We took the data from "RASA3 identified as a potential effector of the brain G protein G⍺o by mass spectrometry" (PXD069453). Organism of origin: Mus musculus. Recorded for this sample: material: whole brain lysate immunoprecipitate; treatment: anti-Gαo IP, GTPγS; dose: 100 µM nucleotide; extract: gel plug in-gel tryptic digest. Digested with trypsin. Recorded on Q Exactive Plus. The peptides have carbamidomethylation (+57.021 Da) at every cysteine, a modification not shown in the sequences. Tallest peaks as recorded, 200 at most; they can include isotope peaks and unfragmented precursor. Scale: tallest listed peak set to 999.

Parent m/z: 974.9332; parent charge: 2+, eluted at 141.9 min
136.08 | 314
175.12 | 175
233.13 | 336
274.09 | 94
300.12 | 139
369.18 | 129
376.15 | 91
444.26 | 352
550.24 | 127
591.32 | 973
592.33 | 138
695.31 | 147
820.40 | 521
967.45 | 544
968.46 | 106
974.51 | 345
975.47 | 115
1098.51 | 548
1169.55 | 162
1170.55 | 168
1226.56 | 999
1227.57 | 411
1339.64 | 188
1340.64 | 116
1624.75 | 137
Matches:
* YPDSM[Oxidation]LGAMFGGDFPTAR: confident
Mods: oxidation on M5
Molecular formula: C86H125N21O27S2
Monoisotopic mass: 1947.8495 Da
Precursor error: +1.2 ppm
Source protein: BTB/POZ domain-containing protein KCTD6 (Kctd6, Q8BNL5)
Location: 33-50
Organism: Mus musculus
Measured neutral mass: 1947.852 Da
Stretches of unproven order: Y1-D3, S4-M5, G11-D13, P15-A17
Fragment assignments:
Y immonium	136.08
y1	175.12
a2	233.13
PDS internal	300.12
b3	376.15
y4	444.26
y5	591.32
y5 13C	592.33
y8	820.40
y9	967.45
y9 13C	968.46
y10	1098.51
y11	1169.55
y11 13C	1170.55
y12	1226.56
y12 13C	1227.57
y13	1339.64
y13 13C	1340.64
y16-CH4SO	1624.75